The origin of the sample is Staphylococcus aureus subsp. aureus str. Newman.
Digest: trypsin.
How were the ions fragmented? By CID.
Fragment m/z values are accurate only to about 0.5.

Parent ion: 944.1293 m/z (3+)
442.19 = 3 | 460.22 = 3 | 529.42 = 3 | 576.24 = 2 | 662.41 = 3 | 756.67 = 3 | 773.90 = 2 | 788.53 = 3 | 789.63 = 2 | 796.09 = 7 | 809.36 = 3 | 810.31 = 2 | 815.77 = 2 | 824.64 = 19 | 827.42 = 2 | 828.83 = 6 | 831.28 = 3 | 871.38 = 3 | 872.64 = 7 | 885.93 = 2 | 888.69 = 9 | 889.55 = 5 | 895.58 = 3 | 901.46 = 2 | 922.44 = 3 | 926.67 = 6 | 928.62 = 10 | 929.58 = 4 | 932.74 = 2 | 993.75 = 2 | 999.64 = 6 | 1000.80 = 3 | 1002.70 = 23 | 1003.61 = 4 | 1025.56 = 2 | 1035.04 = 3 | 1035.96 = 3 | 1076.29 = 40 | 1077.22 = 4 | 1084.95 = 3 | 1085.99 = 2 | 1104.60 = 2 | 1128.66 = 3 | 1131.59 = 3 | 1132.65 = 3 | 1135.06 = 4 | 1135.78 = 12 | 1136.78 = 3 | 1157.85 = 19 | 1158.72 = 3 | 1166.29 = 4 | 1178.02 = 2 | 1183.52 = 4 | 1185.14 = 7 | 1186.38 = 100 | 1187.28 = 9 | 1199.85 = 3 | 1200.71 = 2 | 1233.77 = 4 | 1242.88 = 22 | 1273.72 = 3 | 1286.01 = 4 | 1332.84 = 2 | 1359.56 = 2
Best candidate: AGSMIGYFLNEGPVTNFEQANKSDLK - 0.90
Modified residues: none
Elemental formula: C125H192N32O41S
Calculated mass: 2829.3643 Da
Mass error: +0.6 ppm
Explained intensity: 61%
Bond coverage: 9 of 25
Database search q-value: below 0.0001
Taxon: Staphylococcus aureus
Fragment matches:
1186.38  y21++
1076.29  y19++
1002.70  y18++
1242.88  y22++
1157.85  y20++
824.64  y15++
888.69  y16++
796.09  y14++
1185.14  b22++
1183.52  b11
809.36  b8-H2O
922.44  b9-H2O
442.19  b5-H2O
460.22  b5
827.42  b8
810.31  b8-H2O isotope